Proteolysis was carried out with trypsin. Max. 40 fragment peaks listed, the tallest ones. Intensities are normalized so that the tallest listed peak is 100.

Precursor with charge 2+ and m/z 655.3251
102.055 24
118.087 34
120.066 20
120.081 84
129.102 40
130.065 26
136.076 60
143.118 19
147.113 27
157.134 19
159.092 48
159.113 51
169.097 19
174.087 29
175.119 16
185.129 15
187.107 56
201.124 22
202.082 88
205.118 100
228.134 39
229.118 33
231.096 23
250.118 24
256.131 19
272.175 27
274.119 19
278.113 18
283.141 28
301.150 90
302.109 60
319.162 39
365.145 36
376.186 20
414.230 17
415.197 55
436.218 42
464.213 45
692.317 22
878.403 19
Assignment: VSNYIDWINSV (almost certain)
Modified residues: none | Molecular formula: C60H88N14O19 | Cleavages seen: 8 of 10 | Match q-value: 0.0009 | Protein's organism: Homo sapiens | Precursor neutral mass: 1308.636 Da | Termini: one end was not made by the enzyme | Residues the ladder does not order: V1-S2, I5-D6
Ions assigned: 205.118: y2+ | 301.150: b3+ | 202.082: int. SN | 136.076: immonium Y | 187.107: b2+ | 415.197: int. IDW | 159.113: a2+ | 159.092: immonium W | 464.213: b4+ | 436.218: a4+ | 228.134: int. IN | 319.162: y3+ | 365.145: int. SNY | 118.087: y1+ | 229.118: int. ID | 174.087: int. SN-CO | 283.141: b3-H2O+ | 250.118: int. NY-CO | 692.317: b6+ | 201.124: int. ID-CO | 878.403: b7+ | 169.097: b2-H2O+ | 278.113: int. NY | 414.230: y4-H2O+